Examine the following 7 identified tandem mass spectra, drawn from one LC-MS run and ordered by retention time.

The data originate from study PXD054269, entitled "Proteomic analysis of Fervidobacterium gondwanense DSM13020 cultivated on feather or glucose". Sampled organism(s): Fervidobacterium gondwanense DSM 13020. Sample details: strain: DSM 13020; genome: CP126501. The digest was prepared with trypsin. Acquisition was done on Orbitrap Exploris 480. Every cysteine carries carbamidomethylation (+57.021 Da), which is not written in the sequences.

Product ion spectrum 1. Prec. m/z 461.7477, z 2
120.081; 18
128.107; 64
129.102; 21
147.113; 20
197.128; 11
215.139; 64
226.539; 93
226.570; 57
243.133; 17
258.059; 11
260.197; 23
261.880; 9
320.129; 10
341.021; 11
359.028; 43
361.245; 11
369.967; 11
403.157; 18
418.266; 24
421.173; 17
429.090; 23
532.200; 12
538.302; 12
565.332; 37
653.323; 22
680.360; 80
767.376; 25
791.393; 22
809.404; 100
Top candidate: IEDFGTIK
Posterior probability: 0.99
Close rivals: none
Formula: C42H67N9O14
Calculated mass: 921.4807 Da
Intensity explained: 51%
Measured neutral mass: 921.481 Da
Identified fragments:
- imm F, 120.081
- y1-18, 129.102
- y1, 147.113
- a2, 215.139
- b2, 243.133
- y2, 260.197
- y3, 361.245
- y4, 418.266
- int DFGT, 421.173
- y5, 565.332
- y6, 680.360
- y7-18, 791.393
- y7, 809.404

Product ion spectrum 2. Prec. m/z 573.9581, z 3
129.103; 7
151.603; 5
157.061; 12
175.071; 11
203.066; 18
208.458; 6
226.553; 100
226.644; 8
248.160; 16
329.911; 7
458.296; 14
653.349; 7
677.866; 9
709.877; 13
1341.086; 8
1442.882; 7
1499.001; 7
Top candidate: SDVNELVM[Oxidation]SRDPLTK
Posterior probability: 0.90
Close rivals: none
Formula: C71H122N20O27S
Calculated mass: 1718.8509 Da
Intensity explained: 34%
Measured neutral mass: 1718.852 Da
Identified fragments:
- y1-18, 129.103
- a2, 175.071
- b2, 203.066
- y2, 248.160
- y4, 458.296
- y12-64^2+, 677.866
- y12^2+, 709.877

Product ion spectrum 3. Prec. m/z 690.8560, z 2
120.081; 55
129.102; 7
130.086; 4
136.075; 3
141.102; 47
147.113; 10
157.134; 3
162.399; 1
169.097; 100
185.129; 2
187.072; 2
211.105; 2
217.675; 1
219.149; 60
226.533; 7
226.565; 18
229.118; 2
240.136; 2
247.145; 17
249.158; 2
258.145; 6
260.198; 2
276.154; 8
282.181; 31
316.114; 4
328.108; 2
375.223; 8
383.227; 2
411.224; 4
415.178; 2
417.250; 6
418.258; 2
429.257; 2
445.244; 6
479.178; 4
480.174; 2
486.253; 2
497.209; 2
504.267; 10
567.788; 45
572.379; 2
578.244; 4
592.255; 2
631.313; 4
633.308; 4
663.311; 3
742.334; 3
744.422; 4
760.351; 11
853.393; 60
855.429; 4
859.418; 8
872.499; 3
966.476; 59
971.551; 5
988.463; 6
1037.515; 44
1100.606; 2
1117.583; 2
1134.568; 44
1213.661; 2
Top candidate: FVPALYGEEVEK
Posterior probability: 0.99
Close rivals: none
Formula: C65H97N13O20
Calculated mass: 1379.6973 Da
Intensity explained: 85%
Measured neutral mass: 1379.697 Da
Identified fragments:
- imm F, 120.081
- y1-18, 129.102
- y1-17, 130.086
- imm Y, 136.075
- int PA-28, 141.102
- y1, 147.113
- int AL-28, 157.134
- int PA, 169.097
- int AL, 185.129
- int GE, 187.072
- a2, 219.149
- int EV, 229.118
- b2, 247.145
- y2-18, 258.145
- y2, 276.154
- int PAL, 282.181
- int GEE, 316.114
- y3, 375.223
- int PALY, 445.244
- int YGEE, 479.178
- y4-18, 486.253
- y4, 504.267
- y10^2+, 567.788
- int PALYGE, 631.313
- y5, 633.308
- y7, 853.393
- y8, 966.476
- y9, 1037.515
- y10, 1134.568

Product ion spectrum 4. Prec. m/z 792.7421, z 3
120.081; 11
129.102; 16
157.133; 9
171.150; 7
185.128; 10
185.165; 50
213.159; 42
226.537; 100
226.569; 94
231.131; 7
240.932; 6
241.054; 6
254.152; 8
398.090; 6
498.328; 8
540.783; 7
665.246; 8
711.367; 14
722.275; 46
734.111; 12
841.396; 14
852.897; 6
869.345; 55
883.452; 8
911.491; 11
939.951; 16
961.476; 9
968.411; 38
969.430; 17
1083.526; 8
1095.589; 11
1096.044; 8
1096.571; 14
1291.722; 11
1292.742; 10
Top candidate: VIITAPAKGEDITVVFGCNEDK
Posterior probability: 0.90
Close rivals: none
Formula: C104H170N26O35S
Calculated mass: 2375.2043 Da
Intensity explained: 42%
Measured neutral mass: 2375.204 Da
Identified fragments:
- imm F, 120.081
- y1-18, 129.102
- a2, 185.165
- b2, 213.159
- b5, 498.328
- y6, 722.275
- y7, 869.345
- y17^2+, 939.951
- y8, 968.411
- b13-18, 1291.722

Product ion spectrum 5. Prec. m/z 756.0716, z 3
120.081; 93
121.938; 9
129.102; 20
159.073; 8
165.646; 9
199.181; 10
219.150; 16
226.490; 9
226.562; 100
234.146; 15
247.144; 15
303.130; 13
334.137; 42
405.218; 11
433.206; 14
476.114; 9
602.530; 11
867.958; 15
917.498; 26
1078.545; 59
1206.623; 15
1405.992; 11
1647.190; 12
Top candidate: ADFVVSNTIIKPGESVVFESK
Posterior probability: 0.90
Close rivals: none
Formula: C103H164N24O33
Calculated mass: 2265.1893 Da
Intensity explained: 63%
Measured neutral mass: 2265.193 Da
Identified fragments:
- imm F, 120.081
- y1-18, 129.102
- int FV-28, 219.150
- y2, 234.146
- int FV, 247.144
- int SNT, 303.130
- b3, 334.137
- b4, 433.206
- y16^2+, 867.958
- y17^2+, 917.498
- y10, 1078.545
- y11, 1206.623

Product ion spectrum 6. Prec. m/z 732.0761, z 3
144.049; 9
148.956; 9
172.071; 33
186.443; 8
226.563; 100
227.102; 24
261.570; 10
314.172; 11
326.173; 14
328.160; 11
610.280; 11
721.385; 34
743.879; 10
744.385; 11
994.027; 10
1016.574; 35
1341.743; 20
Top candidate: GNVGVAEILPEVPVVPADYKK
Posterior probability: 0.90
Close rivals: none
Formula: C101H164N24O30
Calculated mass: 2193.2045 Da
Intensity explained: 43%
Measured neutral mass: 2193.206 Da
Identified fragments:
- b2, 172.071
- int AEI, 314.172
- b4, 328.160
- b7-17, 610.280
- y6, 721.385
- y9, 1016.574
- y12, 1341.743

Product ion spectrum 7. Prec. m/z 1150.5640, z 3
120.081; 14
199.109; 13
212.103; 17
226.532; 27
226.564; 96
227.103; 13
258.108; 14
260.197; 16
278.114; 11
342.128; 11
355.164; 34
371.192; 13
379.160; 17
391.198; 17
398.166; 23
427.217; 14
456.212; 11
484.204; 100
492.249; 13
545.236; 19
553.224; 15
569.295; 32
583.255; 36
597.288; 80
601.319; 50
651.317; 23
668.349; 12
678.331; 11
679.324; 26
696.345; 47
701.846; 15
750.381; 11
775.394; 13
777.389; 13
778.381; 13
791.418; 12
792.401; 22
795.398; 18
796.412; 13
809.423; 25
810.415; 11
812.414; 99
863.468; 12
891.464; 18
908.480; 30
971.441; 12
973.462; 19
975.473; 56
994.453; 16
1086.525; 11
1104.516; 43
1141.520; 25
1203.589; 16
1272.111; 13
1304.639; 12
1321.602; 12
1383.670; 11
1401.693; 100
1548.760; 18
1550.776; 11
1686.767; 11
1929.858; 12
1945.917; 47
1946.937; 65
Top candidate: GFTNYIIVPEQEIPNGEFPTVEYPNPEDLK
Posterior probability: 0.90
Close rivals: none
Formula: C159H233N35O51
Calculated mass: 3448.6715 Da
Intensity explained: 67%
Measured neutral mass: 3448.670 Da
Identified fragments:
- imm F, 120.081
- int PT, 199.109
- int PN, 212.103
- int PE, 227.103
- int EQ, 258.108
- y2, 260.197
- int NY, 278.114
- int PED, 342.128
- int PEQ, 355.164
- int QEI, 371.192
- int TNY, 379.160
- int NYI, 391.198
- int PNGE, 398.166
- int PTVE, 427.217
- int PEQE, 484.204
- int TNYI, 492.249
- int PNGEF, 545.236
- int PNPED, 553.224
- b5, 583.255
- int PEQEI, 597.288
- y5, 601.319
- b6-18, 678.331
- b7, 809.423
- y7, 812.414
- b8-17, 891.464
- b8, 908.480
- y17^2+, 973.462
- y8, 975.473
- y9, 1104.516
- y10, 1203.589
- y11, 1304.639
- y12-18, 1383.670
- y12, 1401.693
- y13, 1548.760
- y17, 1945.917
- y17 isotope, 1946.937